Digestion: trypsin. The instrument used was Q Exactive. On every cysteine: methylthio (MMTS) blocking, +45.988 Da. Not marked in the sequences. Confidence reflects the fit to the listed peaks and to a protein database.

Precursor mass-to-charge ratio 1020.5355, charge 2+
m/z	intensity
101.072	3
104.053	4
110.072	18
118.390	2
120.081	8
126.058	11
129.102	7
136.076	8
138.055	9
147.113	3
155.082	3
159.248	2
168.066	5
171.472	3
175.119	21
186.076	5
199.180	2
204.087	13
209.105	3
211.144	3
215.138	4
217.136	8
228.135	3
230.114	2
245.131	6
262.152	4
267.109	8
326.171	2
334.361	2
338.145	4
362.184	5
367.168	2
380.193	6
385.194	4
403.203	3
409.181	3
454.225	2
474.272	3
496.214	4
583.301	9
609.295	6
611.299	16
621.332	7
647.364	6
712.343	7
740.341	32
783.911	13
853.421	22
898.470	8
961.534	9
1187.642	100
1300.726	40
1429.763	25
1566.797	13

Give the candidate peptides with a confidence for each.
#1 MLSAAHELPEGGLIFLADR (0.99)

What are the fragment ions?
104.053 -> immonium M, 110.072 -> immonium H, 120.081 -> immonium F, 175.119 -> y1, 209.105 -> int(AH), 211.144 -> int(LP), 217.136 -> a2, 228.135 -> int(GGL), 230.114 -> int(SAA), 245.131 -> b2, 267.109 -> int(HE), 338.145 -> int(AHE), 362.184 -> int(HEL-H2O), 380.193 -> int(HEL), 385.194 -> b4-H2O, 403.203 -> b4, 409.181 -> int(AAHE), 474.272 -> y4, 583.301 -> a6, 611.299 -> b6, 621.332 -> y5, 712.343 -> a7, 740.341 -> b7, 783.911 -> b15^2+, 853.421 -> b8, 898.470 -> y17^2+, 961.534 -> y9, 1187.642 -> y11, 1300.726 -> y12, 1429.763 -> y13, 1566.797 -> b15

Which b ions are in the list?
b2, b4, b6, b7, b8 and b15.

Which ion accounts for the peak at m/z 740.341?
m/z: 740.341 | Ion: b7 | Description: the first 7 residues (MLSAAHE), charge 1+

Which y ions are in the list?
y1, y4, y5, y9, y11, y12, y13 and y17.

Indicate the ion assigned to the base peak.
Assignment for m/z 1187.642: y11, i.e. the last 11 residues (PEGGLIFLADR), charge 1+.